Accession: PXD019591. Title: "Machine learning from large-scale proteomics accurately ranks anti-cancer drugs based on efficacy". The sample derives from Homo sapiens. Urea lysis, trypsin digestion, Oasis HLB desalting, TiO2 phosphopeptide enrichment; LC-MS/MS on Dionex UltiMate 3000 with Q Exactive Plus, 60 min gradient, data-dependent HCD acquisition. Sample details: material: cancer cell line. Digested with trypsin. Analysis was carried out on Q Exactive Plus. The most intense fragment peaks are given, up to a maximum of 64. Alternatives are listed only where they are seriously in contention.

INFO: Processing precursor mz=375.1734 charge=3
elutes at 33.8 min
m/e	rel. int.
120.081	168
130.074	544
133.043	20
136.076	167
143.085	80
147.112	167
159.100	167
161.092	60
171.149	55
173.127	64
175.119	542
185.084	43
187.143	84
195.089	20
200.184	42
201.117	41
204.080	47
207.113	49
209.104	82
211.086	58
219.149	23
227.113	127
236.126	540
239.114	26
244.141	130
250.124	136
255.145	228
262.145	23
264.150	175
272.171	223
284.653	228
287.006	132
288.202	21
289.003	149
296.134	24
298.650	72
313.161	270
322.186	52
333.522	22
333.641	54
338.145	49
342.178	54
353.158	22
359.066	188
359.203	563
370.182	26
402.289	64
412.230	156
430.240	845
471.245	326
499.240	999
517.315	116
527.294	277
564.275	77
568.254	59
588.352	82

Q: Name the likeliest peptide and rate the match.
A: SRS(ph)WPASPR
Est. probability: 98%

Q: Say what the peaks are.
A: 175.12 [y1], 272.17 [y2], 359.20 [y3], 430.24 [y4], 527.29 [y5], 264.15 [y5++], 244.14 [b2], 255.15 [y2-NH3], 342.18 [y3-NH3], 412.23 [y4-H2O], 207.11 [y4-NH3++], 227.11 [b2-NH3], 313.16 [b3-H3PO4], 499.24 [b4-H3PO4], 250.12 [b4-H3PO4++], 298.65 [b5-H3PO4++]